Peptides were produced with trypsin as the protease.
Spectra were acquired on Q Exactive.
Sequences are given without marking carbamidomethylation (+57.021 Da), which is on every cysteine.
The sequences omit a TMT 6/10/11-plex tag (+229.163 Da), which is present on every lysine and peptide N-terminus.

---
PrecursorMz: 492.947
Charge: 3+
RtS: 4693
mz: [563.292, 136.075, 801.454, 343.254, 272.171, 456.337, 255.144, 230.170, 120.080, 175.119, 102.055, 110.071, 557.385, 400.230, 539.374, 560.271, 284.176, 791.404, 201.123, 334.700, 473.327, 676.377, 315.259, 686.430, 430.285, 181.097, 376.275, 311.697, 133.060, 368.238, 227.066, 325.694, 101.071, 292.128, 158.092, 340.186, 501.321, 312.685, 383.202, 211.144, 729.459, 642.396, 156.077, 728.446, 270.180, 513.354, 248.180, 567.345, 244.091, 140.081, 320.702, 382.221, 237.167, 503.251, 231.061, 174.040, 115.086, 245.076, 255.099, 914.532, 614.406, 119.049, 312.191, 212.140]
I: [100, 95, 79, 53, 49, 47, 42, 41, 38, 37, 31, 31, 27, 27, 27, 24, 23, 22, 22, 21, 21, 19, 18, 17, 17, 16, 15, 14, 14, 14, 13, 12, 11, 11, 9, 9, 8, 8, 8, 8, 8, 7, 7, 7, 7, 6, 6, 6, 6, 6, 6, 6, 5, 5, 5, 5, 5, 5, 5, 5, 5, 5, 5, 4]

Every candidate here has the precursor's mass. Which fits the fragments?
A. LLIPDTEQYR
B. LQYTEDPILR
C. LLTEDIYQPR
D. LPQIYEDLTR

LLTEDIYQPR (C). Matched fragment ions of the b and y series: 3 for A, 2 for B, 12 for C and 2 for D.

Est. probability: 0.99
Ions assigned: y1 at 175.119 | y2 at 272.171 | y3 at 400.230 | y4 at 563.292 | y5 at 676.377 | y6 at 791.404 | b1 at 343.254 | b2 at 456.337 | b3 at 557.385 | b4 at 686.430 | b5 at 801.454 | b6 at 914.532 | y1-17 at 158.092 | y2-17 at 255.144 | y3-18 at 382.221 | y3-17 at 383.202 | b3-18 at 539.374 | a1 at 315.259 | internal ED-18 at 227.066 | internal ED at 245.076 | internal YQ at 292.128 | Imm-Q at 101.071 | Imm-E at 102.055 | Imm-Y at 136.075 | cleaved tag at 230.170